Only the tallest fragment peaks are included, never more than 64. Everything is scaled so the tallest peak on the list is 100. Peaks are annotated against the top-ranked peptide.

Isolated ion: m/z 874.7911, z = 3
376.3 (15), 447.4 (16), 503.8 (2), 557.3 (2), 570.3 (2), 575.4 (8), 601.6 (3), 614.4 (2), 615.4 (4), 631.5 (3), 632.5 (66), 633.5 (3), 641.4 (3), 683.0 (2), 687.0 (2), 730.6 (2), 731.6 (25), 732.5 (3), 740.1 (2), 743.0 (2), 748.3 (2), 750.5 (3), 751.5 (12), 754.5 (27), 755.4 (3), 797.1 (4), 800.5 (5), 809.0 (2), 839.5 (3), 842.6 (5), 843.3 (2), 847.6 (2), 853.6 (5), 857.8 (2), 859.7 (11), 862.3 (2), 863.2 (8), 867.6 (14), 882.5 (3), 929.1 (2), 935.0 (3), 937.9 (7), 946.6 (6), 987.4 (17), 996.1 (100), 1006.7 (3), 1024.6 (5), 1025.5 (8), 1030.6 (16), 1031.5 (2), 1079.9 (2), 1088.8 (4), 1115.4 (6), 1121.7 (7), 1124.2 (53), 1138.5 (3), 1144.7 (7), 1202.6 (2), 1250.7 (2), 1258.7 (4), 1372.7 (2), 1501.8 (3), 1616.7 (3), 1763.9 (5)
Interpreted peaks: y1 +K[TMT6plex] (376.3) | y2 +A (447.4) | y3 +Q (575.4) | y4 +G (632.5) | y5 +V (731.6) | y6 +Q (859.7) | y7 +F (1006.7) | y8 +D (1121.7) | y9 +E (1250.7) | y10^2 +N (683.0) | y12^2 +NN (797.1) | y14^2 +IY (935.0) | b3 +[TMT6plex]-PEN (570.3) | b4 +A (641.4) | b5 +I (754.5) | b6 +I (867.6) | b7 +Y (1030.6) | b8 +N (1144.7) | b9 +N (1258.7) | b10 +N (1372.7) | b10^2 (687.0) | b11 +E (1501.8) | b11^2 (751.5) | b12 +D (1616.7) | b12^2 (809.0) | b13 +F (1763.9) | b13^2 (882.5) | b14^2 +Q (946.6) | b15^2 +V (996.1) | b16^2 +G (1024.6) | b17^2 +Q (1088.8) | b18^2 +A (1124.2) | y4-H2O (614.4) | y4-NH3 (615.4) | y6-NH3 (842.6) | a6 (839.5) | b15-H2O^2 or b15-NH3^2 (987.4) | y4+i (633.5) | y5+i (732.5) | b5+i (755.4) | b7+i (1031.5)
Call: [TMT6plex]-PENAIIYNNNEDFQVGQAK[TMT6plex]
How sure: 0.99
Calculated mass: 2621.3491 Da | Precursor error: +0.9 ppm | Bonds covered: 16 of 18

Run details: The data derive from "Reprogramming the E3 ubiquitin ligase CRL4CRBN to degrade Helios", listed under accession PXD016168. The sample derives from Homo sapiens. The sample: run type: fraction series; strain: Jurkat; material: cells; health: T-cell acute lymphoblastic leukemia cell line; time: 4 hours; tmt channels: vehicle (DMSO) x3, ALV1 1 µM, ALV2 1 µM; fraction: 11. The sample was digested using trypsin. Acquisition details: instrument Orbitrap Fusion Lumos, fragmentation CID. Fragments were measured at unit resolution, so match them within 0.5 m/z.